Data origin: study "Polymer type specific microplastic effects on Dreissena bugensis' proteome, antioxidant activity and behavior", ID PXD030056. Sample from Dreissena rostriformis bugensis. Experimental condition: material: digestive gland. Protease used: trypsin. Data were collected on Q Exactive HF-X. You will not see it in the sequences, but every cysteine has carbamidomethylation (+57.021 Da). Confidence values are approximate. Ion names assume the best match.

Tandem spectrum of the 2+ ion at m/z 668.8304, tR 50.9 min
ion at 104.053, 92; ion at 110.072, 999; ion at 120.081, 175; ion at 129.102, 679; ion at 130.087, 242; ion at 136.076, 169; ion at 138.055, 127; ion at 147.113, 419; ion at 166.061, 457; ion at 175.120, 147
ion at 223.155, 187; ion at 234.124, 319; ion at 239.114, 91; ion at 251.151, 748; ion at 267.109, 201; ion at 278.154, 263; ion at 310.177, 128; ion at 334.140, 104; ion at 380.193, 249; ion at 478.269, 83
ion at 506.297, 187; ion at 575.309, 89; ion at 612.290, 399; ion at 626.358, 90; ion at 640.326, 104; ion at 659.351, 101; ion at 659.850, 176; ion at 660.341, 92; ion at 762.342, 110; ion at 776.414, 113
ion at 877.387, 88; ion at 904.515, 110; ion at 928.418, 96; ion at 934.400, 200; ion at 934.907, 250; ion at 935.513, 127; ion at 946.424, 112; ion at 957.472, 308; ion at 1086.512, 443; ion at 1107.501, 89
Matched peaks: 147.113 (y1), 278.154 (y2), 478.269 (y4), 957.472 (y8), 1086.512 (y9), 612.290 (y10++), 251.151 (b2), 380.193 (b3), 946.424 (b8), 129.102 (y1-H2O), 130.087 (y1-NH3), 928.418 (b8-H2O), 223.155 (a2), 239.114 (internal HE-CO), 267.109 (internal HE), 104.053 (immonium M), 110.072 (immonium H), 136.076 (immonium Y)
Peptide call: IHETTYNSIMK - confident
Chemical formula: C58H93N15O19S
Monoisotopic mass: 1335.6493 Da
Precursor error: -2.3 ppm
Intensity explained: 63%
Bonds covered: 7 of 10
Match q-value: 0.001